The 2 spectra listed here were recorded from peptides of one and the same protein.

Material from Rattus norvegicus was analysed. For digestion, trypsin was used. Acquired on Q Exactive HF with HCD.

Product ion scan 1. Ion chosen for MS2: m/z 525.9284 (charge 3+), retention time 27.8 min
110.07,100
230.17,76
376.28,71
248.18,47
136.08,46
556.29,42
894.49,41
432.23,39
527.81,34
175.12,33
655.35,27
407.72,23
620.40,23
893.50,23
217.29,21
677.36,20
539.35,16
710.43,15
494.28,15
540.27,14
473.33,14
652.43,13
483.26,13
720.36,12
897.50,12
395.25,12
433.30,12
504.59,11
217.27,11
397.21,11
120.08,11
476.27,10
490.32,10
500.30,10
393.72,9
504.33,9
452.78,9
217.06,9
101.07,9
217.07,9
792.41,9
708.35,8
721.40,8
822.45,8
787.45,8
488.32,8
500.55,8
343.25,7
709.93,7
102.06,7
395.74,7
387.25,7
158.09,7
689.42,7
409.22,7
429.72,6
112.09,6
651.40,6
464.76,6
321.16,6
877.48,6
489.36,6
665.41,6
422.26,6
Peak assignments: 175.12 y1 | 409.22 y3 | 556.29 y4 | 655.35 y5 | 792.41 y6 | 540.27 b2 | 158.09 y1-NH3 | 321.16 y2-NH3 | 476.27 b2-CH4SO | 504.59 p-CH4SO+++ | 110.07 H immonium | 112.09 R-NH3 immonium | 120.08 F immonium | 136.08 Y immonium | 230.17 tag ion
Interpretation: (+229.16)-M(+15.99)YPM(+15.99)HVFAYR
Posterior probability: 99%

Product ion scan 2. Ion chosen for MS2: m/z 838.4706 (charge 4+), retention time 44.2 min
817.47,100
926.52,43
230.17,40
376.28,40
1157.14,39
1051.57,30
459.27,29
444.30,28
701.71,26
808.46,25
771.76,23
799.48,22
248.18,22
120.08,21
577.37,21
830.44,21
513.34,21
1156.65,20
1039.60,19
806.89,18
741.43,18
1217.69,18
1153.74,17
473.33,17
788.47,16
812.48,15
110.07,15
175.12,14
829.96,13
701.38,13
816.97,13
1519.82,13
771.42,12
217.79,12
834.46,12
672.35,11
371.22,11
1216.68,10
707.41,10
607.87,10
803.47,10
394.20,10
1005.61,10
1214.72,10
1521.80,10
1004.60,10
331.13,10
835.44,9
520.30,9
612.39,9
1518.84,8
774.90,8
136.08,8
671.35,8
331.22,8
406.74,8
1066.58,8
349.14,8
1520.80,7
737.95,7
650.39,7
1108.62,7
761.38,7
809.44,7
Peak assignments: 376.28 y1 | 513.34 y2 | 650.39 y3 | 707.41 y4 | 1051.57 y14++ | 701.38 y14+++ | 1156.65 y16++ | 771.42 y16+++ | 331.22 b1 | 444.30 b2 | 612.39 b4 | 741.43 b5 | 812.48 b6 | 926.52 b7 | 1039.60 b8 | 110.07 H immonium | 230.17 tag ion | 701.71 y14+++ M+1 | 771.76 y16+++ M+1
Interpretation: (+229.16)-TIPAEANIPIPVK(+229.16)PDMVMMHGHHK(+229.16)
Posterior probability: 99%

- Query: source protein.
  Peptidylglycine alpha-amidating monooxygenase (Pam, P14925).

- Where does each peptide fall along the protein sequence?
  MYPMHVFAYR (231-240), TIPAEANIPIPVKPDMVMMHGHHK (345-368).

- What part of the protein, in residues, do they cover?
  34 of 976 residues; coverage 3%.